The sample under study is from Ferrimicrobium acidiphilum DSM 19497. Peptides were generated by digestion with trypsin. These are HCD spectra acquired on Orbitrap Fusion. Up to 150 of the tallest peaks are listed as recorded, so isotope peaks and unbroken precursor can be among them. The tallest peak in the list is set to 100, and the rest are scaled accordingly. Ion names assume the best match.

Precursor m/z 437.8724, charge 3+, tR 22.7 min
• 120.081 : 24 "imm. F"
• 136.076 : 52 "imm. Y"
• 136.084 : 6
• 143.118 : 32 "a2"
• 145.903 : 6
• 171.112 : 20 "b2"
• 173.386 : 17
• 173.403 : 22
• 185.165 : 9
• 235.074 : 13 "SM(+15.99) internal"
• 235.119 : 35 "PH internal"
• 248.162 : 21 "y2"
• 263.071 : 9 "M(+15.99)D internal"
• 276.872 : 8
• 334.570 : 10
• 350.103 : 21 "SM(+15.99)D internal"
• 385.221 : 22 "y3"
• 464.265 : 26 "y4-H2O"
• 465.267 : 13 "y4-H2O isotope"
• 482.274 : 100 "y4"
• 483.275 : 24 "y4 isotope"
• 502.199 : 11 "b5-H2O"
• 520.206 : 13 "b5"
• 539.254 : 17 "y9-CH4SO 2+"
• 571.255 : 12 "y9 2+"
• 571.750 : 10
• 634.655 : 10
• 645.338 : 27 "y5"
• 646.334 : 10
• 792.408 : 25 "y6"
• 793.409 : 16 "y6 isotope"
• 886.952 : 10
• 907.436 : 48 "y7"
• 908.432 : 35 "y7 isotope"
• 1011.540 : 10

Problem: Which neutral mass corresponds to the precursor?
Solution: (m/z − 1.00728) × 3 = 1310.595 Da.

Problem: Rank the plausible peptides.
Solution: VASM(+15.99)DFYPHTK 0.99

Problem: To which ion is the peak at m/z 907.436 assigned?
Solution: m/z 907.436 is y7: the last 7 residues (DFYPHTK), charge 1+.

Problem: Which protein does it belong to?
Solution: Lipoprotein (FEAC_10140, A0A0D8FVK3), residues 89 to 99.

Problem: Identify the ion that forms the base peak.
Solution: The signal at m/z 482.274 corresponds to y4, namely the last 4 residues (PHTK), charge 1+.